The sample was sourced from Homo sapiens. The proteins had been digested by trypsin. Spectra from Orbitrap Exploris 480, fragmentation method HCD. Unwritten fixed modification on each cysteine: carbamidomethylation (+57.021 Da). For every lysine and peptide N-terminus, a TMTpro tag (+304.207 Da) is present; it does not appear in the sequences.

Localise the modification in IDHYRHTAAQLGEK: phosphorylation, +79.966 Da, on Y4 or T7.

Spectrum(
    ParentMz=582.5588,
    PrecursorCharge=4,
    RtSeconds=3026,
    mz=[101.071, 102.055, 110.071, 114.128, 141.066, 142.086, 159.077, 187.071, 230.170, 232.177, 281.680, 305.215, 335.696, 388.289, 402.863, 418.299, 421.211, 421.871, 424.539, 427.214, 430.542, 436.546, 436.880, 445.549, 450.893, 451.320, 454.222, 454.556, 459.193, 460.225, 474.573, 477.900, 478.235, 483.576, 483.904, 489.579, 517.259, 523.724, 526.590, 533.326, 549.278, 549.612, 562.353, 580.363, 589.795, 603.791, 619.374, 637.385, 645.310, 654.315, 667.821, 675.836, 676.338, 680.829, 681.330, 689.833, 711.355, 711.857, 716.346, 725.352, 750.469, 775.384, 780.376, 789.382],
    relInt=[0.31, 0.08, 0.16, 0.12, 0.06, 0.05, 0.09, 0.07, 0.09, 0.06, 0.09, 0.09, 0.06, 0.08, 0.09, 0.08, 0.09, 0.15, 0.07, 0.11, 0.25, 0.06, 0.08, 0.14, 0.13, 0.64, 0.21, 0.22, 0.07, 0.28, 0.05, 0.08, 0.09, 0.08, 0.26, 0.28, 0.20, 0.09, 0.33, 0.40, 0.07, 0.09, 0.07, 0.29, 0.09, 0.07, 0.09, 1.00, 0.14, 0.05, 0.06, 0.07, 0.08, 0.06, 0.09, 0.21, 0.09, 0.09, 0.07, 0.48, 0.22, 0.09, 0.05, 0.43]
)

It is Y4, and not T7, that fits b6³⁺ at 402.863 and b6²⁺ at 603.791. The site is Y4: IDHY[+79.9663]RHTAAQLGEK.

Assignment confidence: 99%
Matched peaks:
immonium Q 101.07
immonium E 102.06
immonium H 110.07
int GE-CO 159.08
int GE 187.07
y2-H2O²⁺ 281.68
cleaved tag 305.22
b3²⁺ 335.70
b6³⁺ 402.86
b1 418.30
b7³⁺ 436.55
b7³⁺ 13C 436.88
y1 451.32
b8³⁺ 460.23
y13⁴⁺ 478.24
b9³⁺ 483.90
b10³⁺ 526.59
b2 533.33
y2-H2O 562.35
y2 580.36
b6²⁺ 603.79
y3-H2O 619.37
y3 637.39
b7-H2O²⁺ 645.31
b7²⁺ 654.32
b8-H2O²⁺ 680.83
b8-H2O²⁺ 13C 681.33
b8²⁺ 689.83
b9-H2O²⁺ 716.35
b9²⁺ 725.35
y4 750.47
b10-H2O²⁺ 780.38
b10²⁺ 789.38